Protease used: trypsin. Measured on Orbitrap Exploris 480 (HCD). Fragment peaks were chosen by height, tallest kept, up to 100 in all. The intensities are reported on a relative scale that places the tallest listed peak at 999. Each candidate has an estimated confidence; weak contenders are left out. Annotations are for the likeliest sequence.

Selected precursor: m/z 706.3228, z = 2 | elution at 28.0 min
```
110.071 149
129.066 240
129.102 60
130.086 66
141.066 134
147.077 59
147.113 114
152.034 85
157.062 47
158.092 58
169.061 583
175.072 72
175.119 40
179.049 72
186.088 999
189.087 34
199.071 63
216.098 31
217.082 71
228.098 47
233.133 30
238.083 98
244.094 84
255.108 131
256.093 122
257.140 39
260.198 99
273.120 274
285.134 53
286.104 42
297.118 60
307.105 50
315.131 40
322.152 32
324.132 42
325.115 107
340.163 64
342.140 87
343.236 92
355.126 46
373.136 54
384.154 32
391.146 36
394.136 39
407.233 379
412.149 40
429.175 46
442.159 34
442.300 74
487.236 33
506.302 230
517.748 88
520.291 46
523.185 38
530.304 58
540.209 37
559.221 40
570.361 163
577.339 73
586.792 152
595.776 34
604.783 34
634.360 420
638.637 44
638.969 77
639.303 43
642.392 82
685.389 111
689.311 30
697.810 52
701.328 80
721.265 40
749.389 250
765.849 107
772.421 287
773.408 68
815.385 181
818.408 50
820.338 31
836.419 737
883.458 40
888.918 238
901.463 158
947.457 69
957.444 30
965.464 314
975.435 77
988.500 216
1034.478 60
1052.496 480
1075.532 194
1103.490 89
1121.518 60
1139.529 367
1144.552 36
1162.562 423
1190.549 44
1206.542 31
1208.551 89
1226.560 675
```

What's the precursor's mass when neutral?
1410.631 Da, the result of (m/z minus 1.00728) times 2.

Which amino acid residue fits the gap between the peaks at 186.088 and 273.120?
The distance between the peaks is 87.032, which fits the residue mass of serine (S), 87.032.

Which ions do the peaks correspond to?
- b2, 186.088
- y8, 836.419
- y12, 1226.560
- b2-NH3, 169.061
- y10, 1052.496
- y12-CH4SO, 1162.562
- y6, 634.360
- y3, 407.233
- y11, 1139.529
- y9, 965.464
- y8-CH4SO, 772.421
- b3, 273.120
- y7, 749.389
- internal GA, 129.066
- y4, 506.302
- y10-CH4SO, 988.500
- y11-CH4SO, 1075.532
- y6-CH4SO, 570.361
- y9-CH4SO, 901.463
- b3-H2O, 255.108
- b3-NH3, 256.093
- y1, 147.113
- y7-CH4SO, 685.389
- y2, 260.198
- y3-CH4SO, 343.236
- y12-H2O, 1208.551
- y10-H2O++, 517.748
- b4-H2O, 342.140
- internal DGA, 244.094
- y5, 577.339
- internal SS, 175.072
- internal SE, 217.082
- y9-H2O, 947.457
- y1-NH3, 130.086
- internal SE-H2O, 199.071
- y1-H2O, 129.102
- y10-H2O, 1034.478
- y11-H2O, 1121.518
- internal SS-CO, 147.077
- a2, 158.092
- p-NH3++, 697.810
- y8-H2O, 818.408
- internal SS-H2O, 157.062
- b5-H2O, 429.175
- internal SSSE, 391.146
- internal SE-CO, 189.087
- y12-H2O++, 604.783
- internal QS, 216.098

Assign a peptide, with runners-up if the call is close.
GQSSSESDGAVM[+15.9949]IK (0.99)

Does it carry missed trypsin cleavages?
Zero.

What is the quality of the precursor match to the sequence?
The mass error is +1.0 ppm, as the calculated m/z is 706.3221.

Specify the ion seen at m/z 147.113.
Ion: y1. m/z: 147.113. Corresponds to the last residue (K), charge 1+.

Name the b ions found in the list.
b2 and b3.